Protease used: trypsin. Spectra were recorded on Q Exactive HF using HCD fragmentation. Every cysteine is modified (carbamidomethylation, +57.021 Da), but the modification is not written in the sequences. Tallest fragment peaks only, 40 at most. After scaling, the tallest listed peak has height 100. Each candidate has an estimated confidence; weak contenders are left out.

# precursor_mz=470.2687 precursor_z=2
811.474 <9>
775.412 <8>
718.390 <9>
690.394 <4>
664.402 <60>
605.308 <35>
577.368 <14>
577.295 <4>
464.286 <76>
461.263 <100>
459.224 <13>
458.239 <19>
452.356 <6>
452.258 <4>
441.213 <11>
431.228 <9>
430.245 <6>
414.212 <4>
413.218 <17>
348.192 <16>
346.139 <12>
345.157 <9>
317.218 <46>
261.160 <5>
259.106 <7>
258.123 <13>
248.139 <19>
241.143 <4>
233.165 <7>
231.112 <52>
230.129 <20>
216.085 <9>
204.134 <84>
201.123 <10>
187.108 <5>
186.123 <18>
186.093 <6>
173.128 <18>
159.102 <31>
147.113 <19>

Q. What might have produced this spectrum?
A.
  QFSLFLGK | 99%

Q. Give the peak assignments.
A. 147.113 is y1, 204.134 is y2, 317.218 is y3, 464.286 is y4, 577.368 is y5, 664.402 is y6, 811.474 is y7, 186.123 is y2-H2O, 187.108 is y2-NH3, 258.123 is b2-H2O, 259.106 is b2-NH3, 345.157 is b3-H2O, 346.139 is b3-NH3, 458.239 is b4-H2O, 459.224 is b4-NH3, 605.308 is b5-H2O, 718.390 is b6-H2O, 775.412 is b7-H2O, 248.139 is a2, 461.263 is precursor-H2O 2+, 173.128 is int SL-CO, 201.123 is int SL, 233.165 is int LF-CO, 261.160 is int LF, 348.192 is int FSL

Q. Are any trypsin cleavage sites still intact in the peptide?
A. No missed cleavages.

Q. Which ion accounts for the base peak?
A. That's precursor-H2O 2+ at m/z 461.263, in other words the whole peptide after loss of water.

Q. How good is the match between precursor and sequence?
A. The theoretical m/z is 470.2686, which gives an error of +0.3 ppm.

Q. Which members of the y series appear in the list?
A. y1, y2, y3, y4, y5, y6 and y7.